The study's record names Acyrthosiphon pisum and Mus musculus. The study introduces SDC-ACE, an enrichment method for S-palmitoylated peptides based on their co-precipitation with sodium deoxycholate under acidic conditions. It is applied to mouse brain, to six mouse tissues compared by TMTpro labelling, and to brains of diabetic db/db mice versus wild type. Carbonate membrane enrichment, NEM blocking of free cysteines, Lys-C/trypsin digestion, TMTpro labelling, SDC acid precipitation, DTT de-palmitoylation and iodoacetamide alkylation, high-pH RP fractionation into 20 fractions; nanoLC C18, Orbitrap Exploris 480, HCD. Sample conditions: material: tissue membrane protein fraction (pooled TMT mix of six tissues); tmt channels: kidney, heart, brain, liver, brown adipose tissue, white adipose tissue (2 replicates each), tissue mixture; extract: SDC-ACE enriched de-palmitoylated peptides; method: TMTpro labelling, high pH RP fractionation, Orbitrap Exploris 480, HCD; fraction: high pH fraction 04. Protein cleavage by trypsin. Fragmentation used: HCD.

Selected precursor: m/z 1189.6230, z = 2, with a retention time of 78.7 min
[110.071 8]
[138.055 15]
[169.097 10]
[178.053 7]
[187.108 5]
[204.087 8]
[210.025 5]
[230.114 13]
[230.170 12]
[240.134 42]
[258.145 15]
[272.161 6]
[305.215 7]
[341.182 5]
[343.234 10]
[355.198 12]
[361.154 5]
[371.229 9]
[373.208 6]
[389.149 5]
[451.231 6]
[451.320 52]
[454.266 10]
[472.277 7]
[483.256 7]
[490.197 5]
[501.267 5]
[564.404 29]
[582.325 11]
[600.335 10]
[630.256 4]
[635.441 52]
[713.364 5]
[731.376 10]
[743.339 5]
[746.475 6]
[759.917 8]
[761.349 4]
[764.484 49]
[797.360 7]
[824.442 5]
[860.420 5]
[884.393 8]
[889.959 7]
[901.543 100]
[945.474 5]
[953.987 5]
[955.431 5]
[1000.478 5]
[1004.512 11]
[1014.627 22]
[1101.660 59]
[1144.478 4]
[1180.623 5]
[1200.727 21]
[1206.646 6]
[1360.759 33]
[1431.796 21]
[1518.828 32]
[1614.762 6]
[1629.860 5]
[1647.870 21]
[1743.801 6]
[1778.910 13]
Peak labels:
ion	m/z
immonium H	110.07
b2-H2O	169.10
b2	187.11
internal-TQ	230.11
b3-H2O	240.13
b3	258.15
internal-SAL	272.16
tag ion	305.22
a4	343.23
internal-TQM	361.15
b4	371.23
internal-SALT	373.21
internal-QME	389.15
internal-IHEA	451.23
y1	451.32
b5-H2O	454.27
b5	472.28
internal-TQME	490.20
y2	564.40
b6-H2O	582.33
b6	600.34
y3	635.44
b7-H2O	713.36
b7	731.38
y4-H2O	746.48
y11 2+	759.92
y4	764.48
y12 2+	824.44
b8	860.42
y13 2+	889.96
y5	901.54
y14-NH3 2+	945.47
y14 2+	953.99
b10-H2O	1000.48
y15 2+	1004.51
y6	1014.63
y7	1101.66
parent-H2O 2+	1180.62
y8	1200.73
y9	1360.76
y10	1431.80
y11	1518.83
b15	1614.76
y12-H2O	1629.86
y12	1647.87
b16	1743.80
y13	1778.91
Candidate peptides:
  VSALTQMESAC[Carbamidomethyl]VSIHEALK[TMTpro] | 0.99
Modifications: carbamidomethylation on C11 and a TMTpro tag on K19; Chemical formula: C95[13C]7H173N25[15N]2O33S2; Calculated mass: 2377.2306 Da; Cleavages seen: 17 of 18; Observed mass: 2377.231 Da; Order not fixed by the main ion series: V1-S2